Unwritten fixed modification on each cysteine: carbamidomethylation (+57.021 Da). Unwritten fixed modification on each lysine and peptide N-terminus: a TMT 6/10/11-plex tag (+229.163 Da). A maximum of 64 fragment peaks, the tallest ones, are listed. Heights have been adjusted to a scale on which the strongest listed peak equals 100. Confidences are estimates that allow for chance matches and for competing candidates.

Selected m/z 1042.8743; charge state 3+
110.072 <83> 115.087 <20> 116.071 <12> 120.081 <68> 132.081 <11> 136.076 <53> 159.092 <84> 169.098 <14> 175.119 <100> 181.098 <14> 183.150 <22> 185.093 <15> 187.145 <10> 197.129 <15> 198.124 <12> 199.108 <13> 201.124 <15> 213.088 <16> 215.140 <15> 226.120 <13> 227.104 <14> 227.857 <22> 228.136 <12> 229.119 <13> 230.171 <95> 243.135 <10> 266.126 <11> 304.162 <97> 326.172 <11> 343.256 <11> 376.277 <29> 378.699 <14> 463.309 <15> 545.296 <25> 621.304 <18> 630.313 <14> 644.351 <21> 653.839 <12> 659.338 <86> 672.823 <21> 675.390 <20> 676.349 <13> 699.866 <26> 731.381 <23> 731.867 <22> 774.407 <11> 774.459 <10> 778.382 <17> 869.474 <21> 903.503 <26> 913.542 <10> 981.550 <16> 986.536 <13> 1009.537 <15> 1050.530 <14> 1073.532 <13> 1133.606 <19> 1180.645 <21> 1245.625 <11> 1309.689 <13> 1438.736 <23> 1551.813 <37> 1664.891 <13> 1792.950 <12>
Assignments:
y_1 +R: 175.119
y_10: 981.550
y_12 +AQ: 1180.645
y_13 +E: 1309.689
y_14 +E: 1438.736
y_15 +L: 1551.813
y_16 +I: 1664.891
y_17 +Q: 1792.950
b_5: 675.390
b_6 +V: 774.459
b_7 +E: 903.503
b_8 +M[Oxidation]: 1050.530
b_11++ +FHQ: 731.867
b_17++: 1073.532
b_8-CH4SO: 986.536
b_9-CH4SO: 1133.606
imm H: 110.072
imm F: 120.081
cleaved tag: 230.171
Rank 1: STVTGVEM[Oxidation]FHQILEEAQAGD[Dehydrated]QLGALVR - 35%
Precursor neutral mass: 3125.601 Da

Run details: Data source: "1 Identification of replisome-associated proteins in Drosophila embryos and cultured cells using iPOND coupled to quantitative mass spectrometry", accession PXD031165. Sample organism: Drosophila melanogaster. Recorded for this sample: extract: iPOND streptavidin pull-down of EdU-labelled nascent chromatin; multiplexed conditions: EdU pulse and thymidine chase replicates. Cleavage enzyme: trypsin. Fragmentation: HCD.